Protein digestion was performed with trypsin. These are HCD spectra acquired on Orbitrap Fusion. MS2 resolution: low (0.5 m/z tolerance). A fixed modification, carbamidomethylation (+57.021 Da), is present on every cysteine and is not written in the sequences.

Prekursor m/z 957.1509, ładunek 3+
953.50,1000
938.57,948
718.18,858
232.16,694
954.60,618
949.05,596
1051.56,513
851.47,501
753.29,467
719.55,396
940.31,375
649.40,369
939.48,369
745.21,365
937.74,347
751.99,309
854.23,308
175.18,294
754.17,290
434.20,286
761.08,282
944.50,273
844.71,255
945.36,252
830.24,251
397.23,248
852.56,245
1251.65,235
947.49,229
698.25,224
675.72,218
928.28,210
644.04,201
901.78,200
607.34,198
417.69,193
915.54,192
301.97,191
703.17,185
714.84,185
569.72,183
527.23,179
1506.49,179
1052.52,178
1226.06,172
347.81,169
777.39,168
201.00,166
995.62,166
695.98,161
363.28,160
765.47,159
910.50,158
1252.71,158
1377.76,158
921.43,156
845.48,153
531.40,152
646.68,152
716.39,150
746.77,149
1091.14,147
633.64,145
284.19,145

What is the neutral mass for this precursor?
Applying (m/z − 1.00728) × 3 yields 2868.431 Da.

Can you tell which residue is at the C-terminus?
R (arginine).

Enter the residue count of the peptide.
28 residues long.

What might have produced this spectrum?
* AETIAAENVLHDLGAISILSSDSQAMGR	0.99

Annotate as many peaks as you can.
  938.57 y9
  718.18 b14²⁺
  232.16 y2
  1051.56 y10
  851.47 y8
  753.29 b15²⁺
  649.40 y6
  939.48 y9 M+1
  175.18 y1
  434.20 y4
  844.71 b17-H2O²⁺
  397.23 b4-H2O
  852.56 y8 M+1
  1251.65 y12
  1052.52 y10 M+1
  995.62 b10-NH3
  363.28 y3
  1252.71 y12 M+1
  1377.76 b13
  921.43 y9-NH3
  746.77 y15²⁺
  284.19 b3-H2O